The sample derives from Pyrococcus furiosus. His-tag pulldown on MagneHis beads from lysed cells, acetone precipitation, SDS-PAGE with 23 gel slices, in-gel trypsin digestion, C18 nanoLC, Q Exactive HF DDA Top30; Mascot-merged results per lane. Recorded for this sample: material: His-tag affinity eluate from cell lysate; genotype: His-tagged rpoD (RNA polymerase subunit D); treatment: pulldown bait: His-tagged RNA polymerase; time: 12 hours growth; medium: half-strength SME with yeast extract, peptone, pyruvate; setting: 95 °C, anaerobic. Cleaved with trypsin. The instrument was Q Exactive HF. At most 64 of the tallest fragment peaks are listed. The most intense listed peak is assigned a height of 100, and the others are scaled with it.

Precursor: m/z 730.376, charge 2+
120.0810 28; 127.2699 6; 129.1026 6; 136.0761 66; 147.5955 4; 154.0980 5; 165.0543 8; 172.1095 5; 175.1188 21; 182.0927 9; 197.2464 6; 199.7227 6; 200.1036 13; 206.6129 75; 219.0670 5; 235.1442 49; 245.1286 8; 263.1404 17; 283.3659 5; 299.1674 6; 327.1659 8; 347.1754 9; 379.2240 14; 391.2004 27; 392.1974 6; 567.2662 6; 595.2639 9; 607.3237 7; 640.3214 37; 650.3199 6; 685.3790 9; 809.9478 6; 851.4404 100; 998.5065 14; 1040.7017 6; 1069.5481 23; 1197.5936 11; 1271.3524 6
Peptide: YVQAFPFFGVER
Chance of being right: 0.99
Next best: none in contention
Modified residues: none
Theoretical neutral mass: 1458.7296 Da
Bonds covered: 6 of 11
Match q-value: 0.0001
From protein: Pyruvate/ketoisovalerate oxidoreductases common subunit gamma (porG, Q51799)
Position in protein: 31-42
Observed mass: 1458.737 Da
Annotated peaks:
120.0810 → Imm-F
136.0761 → Imm-Y
172.1095 → QA-CO internal
175.1188 → y1
200.1036 → QA internal
235.1442 → a2
245.1286 → b2-H2O
263.1404 → b2
391.2004 → b3
392.1974 → FPF internal
607.3237 → y5
640.3214 → y11-NH3++
851.4404 → y7
998.5065 → y8
1069.5481 → y9
1197.5936 → y10